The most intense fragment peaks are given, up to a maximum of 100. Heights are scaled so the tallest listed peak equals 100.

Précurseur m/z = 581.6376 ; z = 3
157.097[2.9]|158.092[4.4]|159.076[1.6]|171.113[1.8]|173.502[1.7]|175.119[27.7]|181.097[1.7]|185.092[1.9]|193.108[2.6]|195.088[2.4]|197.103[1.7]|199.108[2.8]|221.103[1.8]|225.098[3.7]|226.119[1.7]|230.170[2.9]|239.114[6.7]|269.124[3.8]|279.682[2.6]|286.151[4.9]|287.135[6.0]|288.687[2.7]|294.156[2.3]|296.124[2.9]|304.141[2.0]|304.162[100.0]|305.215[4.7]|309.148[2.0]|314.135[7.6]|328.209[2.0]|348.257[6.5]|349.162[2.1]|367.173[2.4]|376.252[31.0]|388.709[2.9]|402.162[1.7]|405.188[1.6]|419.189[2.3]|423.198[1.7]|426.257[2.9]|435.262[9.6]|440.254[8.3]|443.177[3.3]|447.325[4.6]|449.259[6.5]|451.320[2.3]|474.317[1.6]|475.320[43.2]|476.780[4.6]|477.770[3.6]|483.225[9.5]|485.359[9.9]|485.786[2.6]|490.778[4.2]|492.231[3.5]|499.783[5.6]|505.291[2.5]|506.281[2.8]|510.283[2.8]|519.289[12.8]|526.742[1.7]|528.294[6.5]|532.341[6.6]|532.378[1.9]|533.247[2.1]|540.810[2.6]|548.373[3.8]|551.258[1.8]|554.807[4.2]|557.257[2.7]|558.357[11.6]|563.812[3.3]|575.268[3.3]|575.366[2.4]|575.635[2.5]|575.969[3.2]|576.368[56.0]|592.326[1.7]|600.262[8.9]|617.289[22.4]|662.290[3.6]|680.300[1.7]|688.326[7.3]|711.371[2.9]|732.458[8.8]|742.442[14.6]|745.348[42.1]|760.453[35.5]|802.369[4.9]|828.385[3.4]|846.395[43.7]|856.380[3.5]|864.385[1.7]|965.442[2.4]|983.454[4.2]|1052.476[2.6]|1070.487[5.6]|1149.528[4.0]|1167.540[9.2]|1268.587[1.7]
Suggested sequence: (tmtpro)-AVTPSHTGAPTDER
Probability: 0.99
Next best: nothing close
PTMs: a TMTpro tag on the N-terminus; Elemental formula: C67[13C]7H120N20[15N]2O26; Error: -0.6 ppm; Share of listed intensity explained: 85%; Bonds covered: 12 of 13; Protein match: 1-phosphatidylinositol-4-phosphate 5-kinase (Pip5k1c, F1M8H6); Taxon: Rattus norvegicus; Neutral mass: 1741.891 Da
Labelled peaks: 175.119 is y1 | 304.162 is y2 | 419.189 is y3 | 617.289 is y5 | 309.148 is y5 2+ | 688.326 is y6 | 745.348 is y7 | 846.395 is y8 | 983.454 is y9 | 492.231 is y9 2+ | 1070.487 is y10 | 1167.540 is y11 | 1268.587 is y12 | 376.252 is b1 | 475.320 is b2 | 576.368 is b3 | 760.453 is b5 | 449.259 is b6 2+ | 499.783 is b7 2+ | 528.294 is b8 2+ | 563.812 is b9 2+ | 158.092 is y1-NH3 | 286.151 is y2-H2O | 287.135 is y2-NH3 | 402.162 is y3-NH3 | 600.262 is y5-NH3 | 828.385 is y8-H2O | 965.442 is y9-H2O | 483.225 is y9-H2O 2+ | 1052.476 is y10-H2O | 526.742 is y10-H2O 2+ | 1149.528 is y11-H2O | 575.268 is y11-H2O 2+ | 558.357 is b3-H2O | 742.442 is b5-H2O | 440.254 is b6-H2O 2+ | 490.778 is b7-H2O 2+ | 519.289 is b8-H2O 2+ | 554.807 is b9-H2O 2+ | 711.371 is b12-H2O 2+ | 348.257 is a1 | 447.325 is a2 | 548.373 is a3 | 732.458 is a5 | 575.635 is precursor-H2O 3+ | 157.097 is internal-PS-CO | 159.076 is internal-TG | 171.113 is internal-TP-CO | 181.097 is internal-TP-H2O | 185.092 is internal-PS | 197.103 is internal-SH-CO | 199.108 is internal-TP | 221.103 is internal-HT-H2O | 225.098 is internal-SH | 226.119 is internal-GAP | 239.114 is internal-HT | 296.124 is internal-PTD-H2O | 314.135 is internal-PTD | 367.173 is internal-HTGA | 423.198 is internal-TPSH | 443.177 is internal-PTDE | 551.258 is internal-PSHTGA | 305.215 is whole tag | 575.969 is precursor-H2O 3+ isotope

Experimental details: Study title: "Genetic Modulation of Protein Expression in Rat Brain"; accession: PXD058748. Sample source (organism): Rattus norvegicus. Conditions of this sample: material: whole brain. Cleavage enzyme: trypsin. MS/MS on Orbitrap Fusion, fragmentation by HCD.